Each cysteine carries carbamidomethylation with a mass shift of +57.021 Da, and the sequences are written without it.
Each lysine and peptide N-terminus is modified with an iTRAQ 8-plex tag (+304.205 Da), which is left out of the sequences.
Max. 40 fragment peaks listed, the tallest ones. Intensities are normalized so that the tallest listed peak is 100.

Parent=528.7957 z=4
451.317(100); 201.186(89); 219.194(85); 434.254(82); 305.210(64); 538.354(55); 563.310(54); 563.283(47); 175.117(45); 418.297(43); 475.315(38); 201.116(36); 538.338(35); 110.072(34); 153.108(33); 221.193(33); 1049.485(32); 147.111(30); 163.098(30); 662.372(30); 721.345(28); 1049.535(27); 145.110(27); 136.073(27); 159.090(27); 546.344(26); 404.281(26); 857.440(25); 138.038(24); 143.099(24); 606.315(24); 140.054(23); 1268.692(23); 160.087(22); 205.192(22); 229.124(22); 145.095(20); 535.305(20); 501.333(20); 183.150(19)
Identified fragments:
305.210: whole tag
434.254: b1
451.317: y1
535.305: a2
538.354: y2
662.372: b3
1049.485: b7
Call: EEVTGNDIAEIVSK
Conf.: good, 90%
Competing matches: -
Modified residues: only the fixed ones | Chemical formula: C77[13C]14H154N22[15N]2O32 | Calculated monoisotopic mass: 2111.1571 Da | Mass error: -1.6 ppm | Bond coverage: 5 of 13 | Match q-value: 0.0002 | Measured neutral mass: 2111.154 Da

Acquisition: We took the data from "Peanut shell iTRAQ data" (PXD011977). The sample was obtained from Arachis hypogaea. The sample: run type: fraction series; material: shell; extract: high-pH reversed-phase peptide fraction; itraq channels: mixed treatment conditions. Protein digestion was performed with trypsin. Spectra from TripleTOF 5600.